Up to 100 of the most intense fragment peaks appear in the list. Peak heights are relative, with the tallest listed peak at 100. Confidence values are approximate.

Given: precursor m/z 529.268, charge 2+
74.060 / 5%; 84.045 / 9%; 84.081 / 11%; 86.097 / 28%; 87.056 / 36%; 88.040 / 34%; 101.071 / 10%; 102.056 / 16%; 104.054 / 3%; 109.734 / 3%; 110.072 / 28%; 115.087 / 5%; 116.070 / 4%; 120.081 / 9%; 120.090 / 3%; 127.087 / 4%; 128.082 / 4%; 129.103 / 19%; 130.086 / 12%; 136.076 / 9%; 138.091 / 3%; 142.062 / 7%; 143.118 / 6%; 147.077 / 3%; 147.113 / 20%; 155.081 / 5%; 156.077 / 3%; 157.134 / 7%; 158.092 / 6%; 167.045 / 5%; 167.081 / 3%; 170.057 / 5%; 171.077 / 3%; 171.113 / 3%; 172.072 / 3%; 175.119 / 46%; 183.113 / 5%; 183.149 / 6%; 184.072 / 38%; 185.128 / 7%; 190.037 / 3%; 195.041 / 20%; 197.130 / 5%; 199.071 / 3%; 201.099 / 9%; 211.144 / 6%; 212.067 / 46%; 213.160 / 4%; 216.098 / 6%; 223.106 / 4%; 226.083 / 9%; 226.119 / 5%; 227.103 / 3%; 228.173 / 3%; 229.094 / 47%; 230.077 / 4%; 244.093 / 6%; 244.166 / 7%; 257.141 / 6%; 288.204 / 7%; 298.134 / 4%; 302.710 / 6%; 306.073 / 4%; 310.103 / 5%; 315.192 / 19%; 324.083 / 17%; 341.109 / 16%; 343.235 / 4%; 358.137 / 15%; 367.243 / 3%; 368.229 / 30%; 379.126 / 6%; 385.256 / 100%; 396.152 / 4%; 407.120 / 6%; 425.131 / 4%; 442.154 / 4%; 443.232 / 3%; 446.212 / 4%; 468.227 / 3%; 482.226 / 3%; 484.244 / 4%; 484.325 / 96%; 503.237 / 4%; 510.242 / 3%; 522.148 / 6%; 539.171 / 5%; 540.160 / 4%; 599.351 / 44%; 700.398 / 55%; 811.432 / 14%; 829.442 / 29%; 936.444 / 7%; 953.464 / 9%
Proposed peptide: NNETDVPLR [confident]
PTMs: none
Calculated mass: 1056.5200 Da
Cleavages seen: 7 of 8
Protein's organism: Caenorhabditis elegans
Observed mass: 1056.521 Da
Residues the ladder does not order: none
Ion assignments:
m/z 175.119: y1
m/z 288.204: y2
m/z 385.256: y3
m/z 484.325: y4
m/z 599.351: y5
m/z 700.398: y6
m/z 829.442: y7
m/z 229.094: b2
m/z 358.137: b3
m/z 158.092: y1-NH3
m/z 367.243: y3-H2O
m/z 368.229: y3-NH3
m/z 811.432: y7-H2O
m/z 212.067: b2-NH3
m/z 341.109: b3-NH3
m/z 442.154: b4-NH3
m/z 87.056: a1
m/z 201.099: a2
m/z 183.149: PL-CO internal
m/z 197.130: VP internal
m/z 211.144: PL internal
m/z 216.098: NE-CO internal
m/z 226.083: NE-H2O internal
m/z 244.093: NE internal
m/z 74.060: immonium T
m/z 84.045: immonium E-H2O
m/z 86.097: immonium L/I
m/z 88.040: immonium D
m/z 102.056: immonium E

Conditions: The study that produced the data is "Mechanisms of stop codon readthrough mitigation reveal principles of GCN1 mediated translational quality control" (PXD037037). Species in the dataset: Caenorhabditis elegans and Homo sapiens. Proteins were digested with trypsin. Acquisition: HCD on Q Exactive HF.